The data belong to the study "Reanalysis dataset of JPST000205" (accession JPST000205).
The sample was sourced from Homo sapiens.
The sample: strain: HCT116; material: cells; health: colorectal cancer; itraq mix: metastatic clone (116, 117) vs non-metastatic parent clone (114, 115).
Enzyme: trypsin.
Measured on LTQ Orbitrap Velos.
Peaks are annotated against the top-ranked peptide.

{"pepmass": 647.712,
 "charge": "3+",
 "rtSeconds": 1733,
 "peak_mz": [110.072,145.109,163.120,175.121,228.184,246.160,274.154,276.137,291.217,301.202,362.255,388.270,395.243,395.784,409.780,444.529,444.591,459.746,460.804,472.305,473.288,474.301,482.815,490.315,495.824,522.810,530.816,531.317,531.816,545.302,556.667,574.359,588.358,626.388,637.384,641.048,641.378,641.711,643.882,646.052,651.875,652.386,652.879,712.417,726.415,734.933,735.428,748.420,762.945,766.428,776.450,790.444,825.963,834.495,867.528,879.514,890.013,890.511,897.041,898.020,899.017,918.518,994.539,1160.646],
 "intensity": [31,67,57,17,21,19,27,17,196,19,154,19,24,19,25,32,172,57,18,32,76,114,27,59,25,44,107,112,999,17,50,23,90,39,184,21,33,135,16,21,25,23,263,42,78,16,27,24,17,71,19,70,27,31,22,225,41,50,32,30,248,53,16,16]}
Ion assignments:
- y1 +K(+144.10), 291.217
- y2 +A, 362.255
- y3 +Q, 490.315
- y4 +F, 637.384
- y5 +E, 766.428
- y6 +L, 879.514
- y7 +D, 994.539
- y10++ +K(+144.10)K(+144.10)E, 834.495
- y10+++, 556.667
- b1 +(+144.10)-E, 274.154
- b3++ +K(+144.10)K(+144.10), 409.780
- b4++ +E, 474.301
- b5++ +D, 531.816
- b6++ +L, 588.358
- b7++ +E, 652.879
- b8++ +F, 726.415
- b9++ +Q, 790.444
- b10++ +A, 825.963
- y3-H2O, 472.305
- y3-NH3, 473.288
- y5-H2O, 748.420
- b5-H2O++, 522.810
- a1, 246.160
- p-H2O+++, 641.711
- int. FQ, 276.137
Sequence: (+144.10)-EK(+144.10)K(+144.10)EDLEFQAK(+144.10), secure
Elemental formula: C76[13C]12H145N19[15N]4O25; Theoretical neutral mass: 1940.1066 Da; Intensity explained: 65%; Cleavages seen: 9 of 10; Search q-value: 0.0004; From protein: DNA repair protein complementing XP-C cells (XPC, Q01831); Position in protein: 618-628; Neutral mass: 1940.114 Da; Stretches of unproven order: none